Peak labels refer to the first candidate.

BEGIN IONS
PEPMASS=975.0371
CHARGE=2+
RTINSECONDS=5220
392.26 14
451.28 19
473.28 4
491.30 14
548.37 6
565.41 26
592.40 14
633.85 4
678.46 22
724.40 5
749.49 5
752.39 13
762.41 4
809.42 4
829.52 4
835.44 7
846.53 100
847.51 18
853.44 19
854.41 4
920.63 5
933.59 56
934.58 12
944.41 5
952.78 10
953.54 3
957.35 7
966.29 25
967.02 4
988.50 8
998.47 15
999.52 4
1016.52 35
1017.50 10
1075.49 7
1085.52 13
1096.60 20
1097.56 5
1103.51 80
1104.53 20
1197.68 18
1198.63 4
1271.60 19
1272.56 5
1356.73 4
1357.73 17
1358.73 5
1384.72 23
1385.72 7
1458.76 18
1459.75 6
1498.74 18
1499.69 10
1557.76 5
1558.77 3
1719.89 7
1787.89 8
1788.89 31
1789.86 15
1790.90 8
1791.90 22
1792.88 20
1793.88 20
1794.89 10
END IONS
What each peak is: 392.26 b1, 451.28 y1, 473.28 b2-H2O, 491.30 b2, 548.37 y2-NH3, 565.41 y2, 592.40 b3, 678.46 y3, 724.40 a4, 749.49 y4, 752.39 b4, 829.52 y5-NH3, 835.44 b5-H2O, 846.53 y5, 847.51 y5 isotope, 853.44 b5, 854.41 b5 isotope, 933.59 y6, 934.58 y6 isotope, 966.29 precursor-H2O 2+, 988.50 a6, 998.47 b6-H2O, 1016.52 b6, 1017.50 b6 isotope, 1075.49 a7, 1085.52 b7-H2O, 1096.60 y7, 1097.56 y7 isotope, 1103.51 b7, 1104.53 b7 isotope, 1197.68 y8, 1198.63 y8 isotope, 1271.60 b9, 1272.56 b9 isotope, 1356.73 a10, 1357.73 y9, 1358.73 y9 isotope, 1384.72 b10, 1385.72 b10 isotope, 1458.76 y10, 1459.75 y10 isotope, 1498.74 b11, 1499.69 b11 isotope, 1557.76 y11, 1558.77 y11 isotope
Best candidate: [TMTpro]-SVTC[Carbamidomethyl]TYSPALNK[TMTpro] - secure
PTMs: a TMTpro tag on the N-terminus, carbamidomethylation on C4 and a TMTpro tag on K12; Precursor error: +0.6 ppm; Explained intensity: 80%; Bond coverage: 11 of 11; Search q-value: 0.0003; Species: Homo sapiens; Observed mass: 1948.060 Da

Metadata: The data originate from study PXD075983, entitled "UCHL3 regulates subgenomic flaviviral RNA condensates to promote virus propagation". The sample was obtained from Homo sapiens. Biotin-labelled proteins captured on streptavidin magnetic beads, eluted by boiling, digested, TMT labelled, peptides fractionated; LC-MS/MS on Q Exactive Orbitrap. Recorded for this sample: strain: HEK293; material: streptavidin pulldown of cell lysate; extract: biotinylated proteins (BASU proximity labelling, streptavidin enrichment); mixed conditions: ZIKV sfRNA-BoxB or control RNA motif, Zika virus or mock infection. Proteins were cut into peptides with trypsin. Fragmentation: CID; instrument: Q Exactive HF. Low-resolution MS/MS; allow 0.5 m/z on fragment masses.